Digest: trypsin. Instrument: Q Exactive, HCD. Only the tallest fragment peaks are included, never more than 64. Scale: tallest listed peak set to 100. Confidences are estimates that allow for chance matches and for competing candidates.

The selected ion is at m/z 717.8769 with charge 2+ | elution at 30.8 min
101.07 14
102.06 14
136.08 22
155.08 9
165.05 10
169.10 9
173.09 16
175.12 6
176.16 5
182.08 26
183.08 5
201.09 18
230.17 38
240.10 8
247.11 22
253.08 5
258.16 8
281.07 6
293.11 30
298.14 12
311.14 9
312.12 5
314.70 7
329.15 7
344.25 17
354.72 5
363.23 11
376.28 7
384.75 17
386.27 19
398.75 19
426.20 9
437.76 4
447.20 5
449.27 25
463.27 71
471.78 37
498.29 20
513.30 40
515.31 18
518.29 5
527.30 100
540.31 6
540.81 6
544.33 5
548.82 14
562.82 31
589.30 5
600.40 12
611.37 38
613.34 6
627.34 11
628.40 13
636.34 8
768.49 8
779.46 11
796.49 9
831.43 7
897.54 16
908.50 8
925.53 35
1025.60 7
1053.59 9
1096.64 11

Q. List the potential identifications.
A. [TMT6plex]-RELPAEQAEY
Confidence in the match: high
Lower-ranked matches: none close

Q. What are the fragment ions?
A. 182.08 = y1 | 386.27 = b1 | 515.31 = b2 | 628.40 = b3 | 796.49 = b5 | 398.75 = b5 2+ | 925.53 = b6 | 463.27 = b6 2+ | 1053.59 = b7 | 527.30 = b7 2+ | 562.82 = b8 2+ | 627.34 = b9 2+ | 293.11 = y2-H2O | 498.29 = b2-NH3 | 611.37 = b3-NH3 | 779.46 = b5-NH3 | 908.50 = b6-NH3 | 518.29 = b7-H2O 2+ | 600.40 = a3 | 768.49 = a5 | 897.54 = a6 | 1025.60 = a7 | 169.10 = internal PA | 173.09 = internal AE-CO | 183.08 = internal AE-H2O | 201.09 = internal AE | 298.14 = internal PAE | 311.14 = internal AEQ-H2O | 329.15 = internal AEQ | 426.20 = internal PAEQ | 101.07 = Q immonium | 102.06 = E immonium | 136.08 = Y immonium | 230.17 = whole tag